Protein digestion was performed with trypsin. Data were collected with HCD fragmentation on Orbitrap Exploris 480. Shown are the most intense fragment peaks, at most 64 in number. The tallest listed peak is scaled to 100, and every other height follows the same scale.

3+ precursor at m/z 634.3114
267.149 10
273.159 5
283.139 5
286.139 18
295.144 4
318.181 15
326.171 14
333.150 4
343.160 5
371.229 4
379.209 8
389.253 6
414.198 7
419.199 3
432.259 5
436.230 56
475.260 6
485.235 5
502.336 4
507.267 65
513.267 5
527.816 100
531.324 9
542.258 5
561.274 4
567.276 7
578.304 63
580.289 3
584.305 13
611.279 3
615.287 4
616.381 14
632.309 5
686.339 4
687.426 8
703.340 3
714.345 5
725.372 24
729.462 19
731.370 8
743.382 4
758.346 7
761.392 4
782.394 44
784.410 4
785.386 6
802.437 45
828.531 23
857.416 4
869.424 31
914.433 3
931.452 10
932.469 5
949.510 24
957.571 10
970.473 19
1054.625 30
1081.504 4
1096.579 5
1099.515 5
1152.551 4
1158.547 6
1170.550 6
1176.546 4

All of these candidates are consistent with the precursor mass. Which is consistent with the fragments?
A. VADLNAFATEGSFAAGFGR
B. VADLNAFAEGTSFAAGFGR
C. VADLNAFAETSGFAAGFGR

Choose C, VADLNAFAETSGFAAGFGR.

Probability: 99%
Assignments:
286.139	b3
343.160	int DLN
379.209	y3
414.198	int ADLN
419.199	y4-NH3
436.230	y4
507.267	y5
513.267	b5
561.274	y6-NH3
567.276	b6-NH3
578.304	y6
584.305	b6
714.345	b7-NH3
725.372	y7
731.370	b7
782.394	y8
785.386	b8-NH3
869.424	y9
914.433	b9-NH3
931.452	b9
970.473	y10
1081.504	y11-H2O
1099.515	y11
1152.551	y12-H2O
1158.547	b12-H2O
1170.550	y12
1176.546	b12
Probable second peptide in the scan: LVPEVLNITLR, charge 2, m/z 633.89; its peaks: y3 389.253, y4 502.336, y5 616.381, y6 729.462, y7 828.531, y8 957.571, y9 1054.625